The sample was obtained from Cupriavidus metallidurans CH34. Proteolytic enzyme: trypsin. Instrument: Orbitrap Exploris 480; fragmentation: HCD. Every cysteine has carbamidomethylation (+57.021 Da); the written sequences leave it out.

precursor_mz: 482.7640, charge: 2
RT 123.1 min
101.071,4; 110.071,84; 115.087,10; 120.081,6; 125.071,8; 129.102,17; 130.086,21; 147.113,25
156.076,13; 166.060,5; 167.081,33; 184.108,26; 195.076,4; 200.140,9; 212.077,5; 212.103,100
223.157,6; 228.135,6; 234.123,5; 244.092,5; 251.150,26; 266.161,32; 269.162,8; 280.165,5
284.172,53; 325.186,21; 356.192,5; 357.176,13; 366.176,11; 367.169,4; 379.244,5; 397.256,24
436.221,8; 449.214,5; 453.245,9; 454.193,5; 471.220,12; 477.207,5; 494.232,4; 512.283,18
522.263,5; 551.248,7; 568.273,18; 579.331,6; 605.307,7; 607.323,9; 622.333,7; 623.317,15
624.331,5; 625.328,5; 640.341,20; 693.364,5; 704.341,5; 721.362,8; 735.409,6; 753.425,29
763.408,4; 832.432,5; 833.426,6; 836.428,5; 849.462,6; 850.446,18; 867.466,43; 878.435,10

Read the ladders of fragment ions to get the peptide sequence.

Given a precursor m/z of 482.7640 and a charge of 2+, the neutral mass equals 963.513 Da.

The y ions, taken from the C-terminus, build up from water plus a proton (19.018):
y1 147.113: +128.095 = K
y2 284.172: +137.059 = H
y3 397.256: +113.084 = L/I
y4 512.283: +115.027 = D
y5 640.341: +128.058 = Q
y6 753.425: +113.084 = L/I
y7 867.466: +114.041 = N
The gap from the last y ion to the whole peptide (MH+) is 97.05, which corresponds to P

With a proton (1.007) as the starting point, the b ladder from the N-terminus reads:
b2 212.103: +211.096 = a mass that would fit N + P
b3 325.186: +113.083 = L/I
b4 453.245: +128.059 = Q
b5 568.273: +115.028 = D
Delta mass, final b ion to full peptide (MH+ minus water): 378.24 = residues left unassigned

Match: PNLQDLHK, calculated mass 963.514 Da. The steps do not tell L from I, so the letters chosen there are not shown by the ladders.

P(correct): 0.99
Assigned peaks: 147.11 -> y(1) | 284.17 -> y(2) | 397.26 -> y(3) | 512.28 -> y(4) | 640.34 -> y(5) | 753.43 -> y(6) | 867.47 -> y(7) | 212.10 -> b(2) | 325.19 -> b(3) | 453.25 -> b(4) | 568.27 -> b(5) | 129.10 -> y(1)-H2O | 130.09 -> y(1)-NH3 | 266.16 -> y(2)-H2O | 379.24 -> y(3)-H2O | 622.33 -> y(5)-H2O | 623.32 -> y(5)-NH3 | 735.41 -> y(6)-H2O | 849.46 -> y(7)-H2O | 850.45 -> y(7)-NH3 | 195.08 -> b(2)-NH3 | 436.22 -> b(4)-NH3 | 551.25 -> b(5)-NH3 | 184.11 -> a(2) | 200.14 -> internal-NL-CO | 223.16 -> internal-LH-CO | 228.14 -> internal-NL | 244.09 -> internal-QD | 251.15 -> internal-LH | 356.19 -> internal-NLQ | 357.18 -> internal-LQD | 366.18 -> internal-DLH | 471.22 -> internal-NLQD | 494.23 -> internal-QDLH | 101.07 -> imm Q | 110.07 -> imm H